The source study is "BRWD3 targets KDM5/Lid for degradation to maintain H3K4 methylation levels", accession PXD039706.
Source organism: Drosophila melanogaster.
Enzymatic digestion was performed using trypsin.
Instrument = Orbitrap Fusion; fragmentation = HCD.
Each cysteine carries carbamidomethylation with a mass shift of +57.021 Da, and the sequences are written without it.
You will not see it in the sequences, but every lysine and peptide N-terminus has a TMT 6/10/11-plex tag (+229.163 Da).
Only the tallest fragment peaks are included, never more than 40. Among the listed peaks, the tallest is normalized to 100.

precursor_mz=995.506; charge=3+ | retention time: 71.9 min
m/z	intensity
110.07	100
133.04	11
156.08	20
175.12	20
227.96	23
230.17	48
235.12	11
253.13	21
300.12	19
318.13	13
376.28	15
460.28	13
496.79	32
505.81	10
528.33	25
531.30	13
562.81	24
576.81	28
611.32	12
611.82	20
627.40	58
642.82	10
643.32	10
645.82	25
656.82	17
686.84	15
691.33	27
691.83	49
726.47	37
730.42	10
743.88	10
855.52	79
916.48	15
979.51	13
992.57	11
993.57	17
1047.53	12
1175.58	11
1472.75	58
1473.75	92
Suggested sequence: GLQVVEHCCSIPSLQMGETVANVAR (confidence 0.99)
Calculated mass: 2983.4881 Da
Share of listed intensity explained: 65%
Cleavages seen: 13 of 24
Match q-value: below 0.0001
Neutral mass: 2983.496 Da
Residues whose order the peaks leave open: G1-Q3, S10-I11, P12-L14, G17-E18, T19-A24
Explained peaks:
110.07  imm. H
133.04  imm. C(cam)
175.12  y1
230.17  intact tag
496.79  b7 2+
528.33  b3
576.81  b8 2+
627.40  b4
656.82  b9 2+
691.33  b10-H2O 2+
726.47  b5
730.42  y7
855.52  b6
916.48  y9
992.57  b7
1047.53  y10
1175.58  y11
1472.75  y14
1473.75  y14 13C